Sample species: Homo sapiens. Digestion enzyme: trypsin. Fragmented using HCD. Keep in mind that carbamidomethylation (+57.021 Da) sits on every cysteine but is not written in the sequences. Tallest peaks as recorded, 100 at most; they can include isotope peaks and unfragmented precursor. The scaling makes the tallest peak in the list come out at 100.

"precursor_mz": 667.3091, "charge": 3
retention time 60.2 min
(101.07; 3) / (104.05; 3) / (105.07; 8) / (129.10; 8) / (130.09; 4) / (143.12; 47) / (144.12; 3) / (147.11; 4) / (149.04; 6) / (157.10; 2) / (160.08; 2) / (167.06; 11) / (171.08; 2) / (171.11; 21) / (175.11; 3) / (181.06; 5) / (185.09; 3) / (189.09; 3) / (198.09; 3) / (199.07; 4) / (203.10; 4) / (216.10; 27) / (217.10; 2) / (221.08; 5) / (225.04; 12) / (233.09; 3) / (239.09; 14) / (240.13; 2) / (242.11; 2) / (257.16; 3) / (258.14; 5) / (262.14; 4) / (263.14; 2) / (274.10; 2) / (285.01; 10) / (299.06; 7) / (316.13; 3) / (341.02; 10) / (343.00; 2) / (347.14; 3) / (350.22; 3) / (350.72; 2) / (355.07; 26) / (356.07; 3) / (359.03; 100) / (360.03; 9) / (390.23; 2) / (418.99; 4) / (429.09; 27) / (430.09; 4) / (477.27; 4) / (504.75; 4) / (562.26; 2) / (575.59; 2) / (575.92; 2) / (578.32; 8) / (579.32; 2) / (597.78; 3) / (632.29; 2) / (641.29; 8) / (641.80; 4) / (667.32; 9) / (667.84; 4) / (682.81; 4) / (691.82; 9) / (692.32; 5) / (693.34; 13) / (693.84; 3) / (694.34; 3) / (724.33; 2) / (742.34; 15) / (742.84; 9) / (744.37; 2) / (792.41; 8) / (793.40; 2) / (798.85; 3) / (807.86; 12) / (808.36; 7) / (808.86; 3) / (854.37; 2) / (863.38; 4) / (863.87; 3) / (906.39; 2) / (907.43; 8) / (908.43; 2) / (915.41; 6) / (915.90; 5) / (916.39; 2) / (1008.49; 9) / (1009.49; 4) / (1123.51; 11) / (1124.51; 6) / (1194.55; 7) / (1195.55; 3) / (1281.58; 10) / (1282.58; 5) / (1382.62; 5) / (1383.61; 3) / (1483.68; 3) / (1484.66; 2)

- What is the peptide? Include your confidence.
  GLSQMTTSADTDVDTSKDK [confident, 99%]

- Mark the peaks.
  Q immonium at 101.07, M immonium at 104.05, y_1-H2O at 129.10, y_1-NH3 at 130.09, a_2 at 143.12, a_2 isotope at 144.12, y_1 at 147.11, internal-TS-H2O at 171.08, b_2 at 171.11, internal-TT-CO at 175.11, internal-TT-H2O at 185.09, internal-TS at 189.09, internal-SQ-H2O at 198.09, internal-TT at 203.10, internal-SQ at 216.10, internal-SQ isotope at 217.10, internal-MT at 233.09, b_3-H2O at 240.13, b_3 at 258.14, y_2 at 262.14, internal-SAD at 274.10, internal-SQM at 347.14, y_3 at 390.23, y_4 at 477.27, y_9++ at 504.75, y_10++ at 562.26, y_5 at 578.32, y_5 isotope at 579.32, y_11++ at 597.78, y_12-H2O++ at 632.29, y_12++ at 641.29, y_12++ isotope at 641.80, y_13-H2O++ at 682.81, y_13++ at 691.82, y_13++ isotope at 692.32, y_6 at 693.34, y_6 isotope at 694.34, y_14++ at 742.34, y_14++ isotope at 742.84, y_7 at 792.41, y_15-H2O++ at 798.85, y_15++ at 807.86, y_15++ isotope at 808.36, y_15++ 2nd isotope at 808.86, y_16-NH3++ at 863.38, y_16-NH3++ isotope at 863.87, y_17-H2O++ at 906.39, y_8 at 907.43, y_8 isotope at 908.43, y_17++ at 915.41, y_17++ isotope at 915.90, y_9 at 1008.49, y_9 isotope at 1009.49, y_10 at 1123.51, y_10 isotope at 1124.51, y_11 at 1194.55, y_11 isotope at 1195.55, y_12 at 1281.58, y_12 isotope at 1282.58, y_13 at 1382.62, y_14 at 1483.68

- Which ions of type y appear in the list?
  y1, y2, y3, y4, y5, y6, y7, y8, y9, y10, y11, y12, y13, y14, y15 and y17.

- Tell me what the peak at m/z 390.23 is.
  The identity of the m/z 390.23 peak is y_3: the last 3 residues (KDK), charge 1+.

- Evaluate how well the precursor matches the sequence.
  m/z (calc) = 667.3090; error = +0.1 ppm.